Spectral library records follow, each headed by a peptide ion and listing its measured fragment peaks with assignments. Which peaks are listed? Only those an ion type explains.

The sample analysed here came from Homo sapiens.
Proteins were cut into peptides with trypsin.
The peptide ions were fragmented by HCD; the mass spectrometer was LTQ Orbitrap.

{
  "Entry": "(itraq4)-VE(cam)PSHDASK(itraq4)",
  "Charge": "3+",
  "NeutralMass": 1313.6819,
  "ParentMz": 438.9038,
  "mz": [449.287,291.217,378.250,564.314,433.711,110.071,430.245,614.330,596.319,432.900,253.093,376.198,431.280,244.182,546.305,360.239,402.247,443.234,367.192,586.338],
  "i": [1.00,0.61,0.60,0.59,0.38,0.37,0.32,0.25,0.22,0.09,0.09,0.08,0.08,0.07,0.07,0.06,0.06,0.05,0.05,0.04],
  "label": ["y3","y1","y2","y4","b6(2+)","immonium H","b2","b4","b4-H2O","p-H2O(3+)","int. HD","b5(2+)","y3-H2O","b1","y4-H2O","y2-H2O","a2","y7(2+)","b5-H2O(2+)","a4"]
}
Assignment confidence: 90%

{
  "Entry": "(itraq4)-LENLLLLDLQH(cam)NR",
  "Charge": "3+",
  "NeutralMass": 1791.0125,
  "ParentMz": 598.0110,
  "mz": [614.363,501.279,483.242,727.446,611.300,724.385,586.367,272.135,839.409,110.071,175.119,387.239,145.109,289.161,476.749,594.269,840.530,362.695,420.209,466.215,309.131,593.289,952.499,473.284,258.193,199.180,699.452,592.340,227.174,242.124],
  "i": [1.00,0.71,0.51,0.46,0.33,0.27,0.24,0.17,0.17,0.14,0.12,0.12,0.12,0.11,0.10,0.09,0.08,0.07,0.07,0.06,0.06,0.05,0.05,0.05,0.05,0.05,0.04,0.04,0.03,0.03],
  "label": ["b4","b3","y3","b5","y4","y5","a4","y2-NH3","y6","immonium H","y1","b2","cleaved tag","y2","y7(2+)","y4-NH3","b6","y5(2+)","y6(2+)","y3-NH3","int. H(cam)N","y4-H2O","y7","a3","b1","int. LL-CO","a5","p-NH3(3+)","int. LL","y3(2+)"]
}
Assignment confidence: 90%

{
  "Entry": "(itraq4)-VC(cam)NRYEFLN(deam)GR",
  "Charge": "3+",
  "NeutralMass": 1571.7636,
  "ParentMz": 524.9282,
  "mz": [232.140,175.119,158.092,145.108,671.323,483.732,441.209,136.076,120.081,215.114,557.770,347.167,607.324,557.266,112.087,337.680,657.327,460.254,665.302,330.141],
  "i": [1.00,0.35,0.33,0.29,0.28,0.23,0.23,0.21,0.20,0.20,0.16,0.15,0.14,0.12,0.12,0.11,0.11,0.11,0.10,0.09],
  "label": ["y2","y1","y1-NH3","cleaved tag","b9(2+)","b6(2+)","y7-H2O(2+)","immonium Y","immonium F","y2-NH3","b7(2+) iso1","y3","y5","b7(2+)","immonium R-NH3","b4(2+)","b4-NH3","y4","y10(2+)","y3-NH3"]
}
Assignment confidence: 99%